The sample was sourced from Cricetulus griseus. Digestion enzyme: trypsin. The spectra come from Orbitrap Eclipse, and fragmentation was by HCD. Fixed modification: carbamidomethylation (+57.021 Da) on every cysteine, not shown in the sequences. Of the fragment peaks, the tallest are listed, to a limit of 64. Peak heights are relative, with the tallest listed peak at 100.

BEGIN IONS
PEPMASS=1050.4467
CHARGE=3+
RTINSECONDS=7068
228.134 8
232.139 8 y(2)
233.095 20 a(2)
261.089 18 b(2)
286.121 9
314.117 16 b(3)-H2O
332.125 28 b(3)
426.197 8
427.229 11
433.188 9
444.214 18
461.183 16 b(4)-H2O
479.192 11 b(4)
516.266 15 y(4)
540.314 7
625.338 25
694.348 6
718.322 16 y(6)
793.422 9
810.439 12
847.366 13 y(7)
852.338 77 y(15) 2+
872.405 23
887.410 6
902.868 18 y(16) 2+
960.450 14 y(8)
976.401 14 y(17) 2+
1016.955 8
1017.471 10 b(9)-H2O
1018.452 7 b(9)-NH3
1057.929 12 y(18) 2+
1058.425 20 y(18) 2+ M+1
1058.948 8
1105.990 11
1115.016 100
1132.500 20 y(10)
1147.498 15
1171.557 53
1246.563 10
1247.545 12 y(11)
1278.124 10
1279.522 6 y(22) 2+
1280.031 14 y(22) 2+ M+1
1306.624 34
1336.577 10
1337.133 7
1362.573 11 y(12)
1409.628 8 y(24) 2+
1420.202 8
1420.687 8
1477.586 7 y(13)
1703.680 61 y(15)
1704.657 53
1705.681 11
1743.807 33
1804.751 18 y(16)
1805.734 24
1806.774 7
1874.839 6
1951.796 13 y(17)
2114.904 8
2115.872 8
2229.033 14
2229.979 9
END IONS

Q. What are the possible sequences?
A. {"EMAFIDNTLYFTPEDDDGDLESDHFGR": 0.99}

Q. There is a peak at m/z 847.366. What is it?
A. The annotation at m/z 847.366 is y(7), which stands for the last 7 residues (ESDHFGR), charge 1+.

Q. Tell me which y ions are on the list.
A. y2, y4, y6, y7, y8, y10, y11, y12, y13, y15, y16, y17, y18, y22 and y24.

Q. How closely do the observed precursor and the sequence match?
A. With a calculated m/z of 1050.4487, the error comes to -1.9 ppm.